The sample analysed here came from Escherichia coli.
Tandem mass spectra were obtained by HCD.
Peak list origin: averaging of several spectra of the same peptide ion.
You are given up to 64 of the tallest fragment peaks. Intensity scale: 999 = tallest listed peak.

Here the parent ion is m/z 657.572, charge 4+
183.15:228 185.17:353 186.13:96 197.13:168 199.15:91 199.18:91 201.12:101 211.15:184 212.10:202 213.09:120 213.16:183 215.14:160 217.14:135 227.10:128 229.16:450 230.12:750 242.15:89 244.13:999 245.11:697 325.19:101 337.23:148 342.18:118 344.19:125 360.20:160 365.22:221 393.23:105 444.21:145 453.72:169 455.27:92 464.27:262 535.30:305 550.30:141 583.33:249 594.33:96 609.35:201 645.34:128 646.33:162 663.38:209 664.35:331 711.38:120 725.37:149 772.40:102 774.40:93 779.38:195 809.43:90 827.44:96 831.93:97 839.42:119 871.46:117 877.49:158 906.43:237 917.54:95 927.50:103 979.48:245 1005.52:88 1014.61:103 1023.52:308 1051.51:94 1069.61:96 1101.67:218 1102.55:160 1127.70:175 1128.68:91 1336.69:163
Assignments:
y3 +ARF 393.23
y4 +A 464.27
y5 +A 535.30
y6 +E 664.35
y7 +D 779.38
b5 645.34
b11++ 725.37
b13++ +VN 831.93
y6-H2O 646.33
First choice: RPDYIKEFWN[+0.9840]VVNWDEAAARF
Est. probability: 65%
Competing matches: RPDYIKEFWNVVN[+0.9840]WDEAAARF (20%)
Positional isomers that this scan does not fully resolve.
Protein match: Superoxide dismutase [Mn] (sodA, P00448)
Position in protein: 182-202
Species: Escherichia coli